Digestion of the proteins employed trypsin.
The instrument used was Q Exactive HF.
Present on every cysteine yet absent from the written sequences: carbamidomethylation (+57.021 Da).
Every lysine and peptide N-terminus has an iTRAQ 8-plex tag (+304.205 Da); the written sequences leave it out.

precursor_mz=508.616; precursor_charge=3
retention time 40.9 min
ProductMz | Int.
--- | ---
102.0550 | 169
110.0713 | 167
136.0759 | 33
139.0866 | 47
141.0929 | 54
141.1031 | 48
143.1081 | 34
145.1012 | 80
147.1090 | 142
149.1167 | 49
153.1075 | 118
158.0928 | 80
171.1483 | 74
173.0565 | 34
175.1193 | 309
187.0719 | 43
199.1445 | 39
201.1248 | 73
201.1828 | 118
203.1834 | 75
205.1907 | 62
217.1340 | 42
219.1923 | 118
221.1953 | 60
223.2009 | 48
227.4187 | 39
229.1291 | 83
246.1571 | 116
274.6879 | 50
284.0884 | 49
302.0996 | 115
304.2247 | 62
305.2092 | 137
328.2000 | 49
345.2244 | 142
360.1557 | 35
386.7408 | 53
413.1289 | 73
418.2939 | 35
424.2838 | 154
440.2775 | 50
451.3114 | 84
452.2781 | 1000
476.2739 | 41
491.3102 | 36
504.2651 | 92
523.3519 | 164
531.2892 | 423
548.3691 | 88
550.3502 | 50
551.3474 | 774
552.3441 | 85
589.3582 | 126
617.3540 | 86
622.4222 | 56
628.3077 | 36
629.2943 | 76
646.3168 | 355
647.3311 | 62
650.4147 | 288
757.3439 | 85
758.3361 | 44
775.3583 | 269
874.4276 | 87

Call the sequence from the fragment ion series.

The uncharged mass of the precursor at m/z 508.616 (3+) is 1522.826 Da.

We read the y series from the C-terminus, starting from water plus a proton (19.018):
y1 175.1193: +156.1015 = R
y2 246.1571: +71.0378 = A
y3 345.2244: +99.0673 = V
y(n) 531.2892: +186.0648 = a gap that fits W, or A + D, or E + G (order open)
y(n) 646.3168: +115.0276 = possibly D
y(n) 775.3583: +129.0415 = E
y(n) 874.4276: +99.0693 = V
MH+ exceeds the last y ion by 649.41, corresponding to residues not identified by this step

In the b series, reading runs from the N-terminus and begins at a proton (1.007):
b1 452.2781: +451.2708 = F with the terminal +304.21
b2 551.3474: +99.0693 = V
b3 650.4147: +99.0673 = V

Together the steps give FVVVE<gap 115.0276><gap 186.0648>VAR, with each open stretch written as its mass.

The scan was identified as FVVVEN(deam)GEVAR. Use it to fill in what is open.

115.0276 = N(deam) (calculated 115.027)
186.0648 = GE (calculated 186.064)
The peptide's calculated mass is 1522.830 Da.

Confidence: high
Explained peaks:
m/z 102.06: immonium E
m/z 158.09: y1-NH3
m/z 171.15: internal VV-CO
m/z 173.06: internal N(deam)G
m/z 175.12: y1
m/z 187.07: internal GE
m/z 199.14: internal VV
m/z 229.13: y2-NH3
m/z 246.16: y2
m/z 284.09: internal EN(deam)G-H2O
m/z 302.10: internal EN(deam)G
m/z 328.20: y3-NH3
m/z 345.22: y3
m/z 424.28: a1
m/z 452.28: b1
m/z 523.35: a2
m/z 531.29: y5
m/z 551.35: b2
m/z 622.42: a3
m/z 628.31: y6-H2O
m/z 629.29: y6-NH3
m/z 646.32: y6
m/z 650.41: b3
m/z 757.34: y7-H2O
m/z 758.34: y7-NH3
m/z 775.36: y7
m/z 874.43: y8